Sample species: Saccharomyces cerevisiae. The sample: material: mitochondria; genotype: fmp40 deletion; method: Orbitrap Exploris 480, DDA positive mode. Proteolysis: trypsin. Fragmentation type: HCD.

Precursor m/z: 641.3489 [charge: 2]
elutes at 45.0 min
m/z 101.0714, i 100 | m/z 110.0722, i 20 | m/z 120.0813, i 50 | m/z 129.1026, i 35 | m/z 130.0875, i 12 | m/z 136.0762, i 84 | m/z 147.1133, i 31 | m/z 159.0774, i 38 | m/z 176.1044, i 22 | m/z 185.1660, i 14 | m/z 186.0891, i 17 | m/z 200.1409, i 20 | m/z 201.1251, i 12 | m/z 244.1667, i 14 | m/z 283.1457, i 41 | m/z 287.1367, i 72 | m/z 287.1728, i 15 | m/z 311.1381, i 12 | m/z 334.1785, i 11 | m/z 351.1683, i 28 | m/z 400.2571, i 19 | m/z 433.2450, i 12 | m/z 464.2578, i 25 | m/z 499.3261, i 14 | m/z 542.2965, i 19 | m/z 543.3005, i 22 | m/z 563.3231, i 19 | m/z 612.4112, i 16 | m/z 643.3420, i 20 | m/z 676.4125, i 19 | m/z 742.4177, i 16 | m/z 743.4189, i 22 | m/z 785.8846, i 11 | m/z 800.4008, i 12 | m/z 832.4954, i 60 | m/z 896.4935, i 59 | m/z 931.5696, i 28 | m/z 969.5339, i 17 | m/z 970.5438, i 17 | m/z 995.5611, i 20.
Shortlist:
1. TGQVGYLVLGM[+15.9949]K, 99%
Elemental formula: C57H96N14O17S | Monoisotopic mass: 1280.6799 Da | Intensity explained: 67% | Bonds covered: 8 of 11 | From protein: Translation factor GUF1, mitochondrial (GUF1, P46943) | Position in protein: 296-307 | Observed mass: 1280.683 Da
Peak identities: y1 = 147.1133, y3 = 351.1683, y4 = 464.2578, y5 = 563.3231, y6 = 676.4125, y8 = 896.4935, y9 = 995.5611, b2 = 159.0774, b3 = 287.1367, y1-H2O = 129.1026, y1-NH3 = 130.0875, y3-CH4SO = 287.1728, y4-CH4SO = 400.2571, y5-CH4SO = 499.3261, y6-CH4SO = 612.4112, y8-CH4SO = 832.4954, y9-CH4SO = 931.5696, b10-H2O = 970.5438, internal-GYL = 334.1785, internal-VGYL = 433.2450, imm Q = 101.0714, imm Y = 136.0762